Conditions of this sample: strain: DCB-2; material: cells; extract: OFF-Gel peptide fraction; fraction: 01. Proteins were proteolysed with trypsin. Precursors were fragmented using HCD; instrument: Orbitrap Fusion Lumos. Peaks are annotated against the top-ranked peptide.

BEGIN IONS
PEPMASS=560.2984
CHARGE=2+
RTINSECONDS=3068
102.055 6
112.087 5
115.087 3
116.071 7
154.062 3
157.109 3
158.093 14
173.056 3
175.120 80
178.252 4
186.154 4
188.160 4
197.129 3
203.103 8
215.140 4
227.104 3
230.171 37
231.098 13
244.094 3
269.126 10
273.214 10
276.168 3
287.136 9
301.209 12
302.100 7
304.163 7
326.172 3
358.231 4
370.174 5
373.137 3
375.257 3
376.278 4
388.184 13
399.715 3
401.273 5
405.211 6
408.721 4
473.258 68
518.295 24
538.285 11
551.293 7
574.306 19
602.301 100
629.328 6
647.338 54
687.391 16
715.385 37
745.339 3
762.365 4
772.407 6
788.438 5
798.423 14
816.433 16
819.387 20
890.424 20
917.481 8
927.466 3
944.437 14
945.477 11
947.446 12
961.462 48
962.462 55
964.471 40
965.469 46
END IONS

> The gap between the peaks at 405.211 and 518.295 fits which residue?
The step is 113.084; leucine or isoleucine (L/I) has residue mass 113.084 and matches it.

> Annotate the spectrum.
y1 at 175.120 | y2 at 304.163 | y3 at 405.211 | y4 at 518.295 | y5 at 647.338 | y6 at 762.365 | y7 at 819.387 | b1 at 301.209 | b2 at 358.231 | b3 at 473.258 | b4 at 602.301 | b5 at 715.385 | b6 at 816.433 | b7 at 945.477 | y1-H2O at 157.109 | y1-NH3 at 158.093 | y2-NH3 at 287.136 | y3-NH3 at 388.184 | y5-H2O at 629.328 | y6-NH3 at 745.339 | b6-H2O at 798.423 | b7-H2O at 927.466 | a1 at 273.214 | a4 at 574.306 | a5 at 687.391 | a6 at 788.438 | a7 at 917.481 | precursor-H2O++ at 551.293 | internal GD at 173.056 | internal IT-H2O at 197.129 | internal TE-CO at 203.103 | internal IT at 215.140 | internal TE at 231.098 | internal GDE at 302.100 | imm E at 102.055 | imm R-NH3 at 112.087 | whole tag at 230.171

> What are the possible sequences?
[TMT6plex]-AGDEITER, 99%

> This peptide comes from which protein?
Cell division protein (Dhaf_2994, B8FYU4), residues 238 to 245.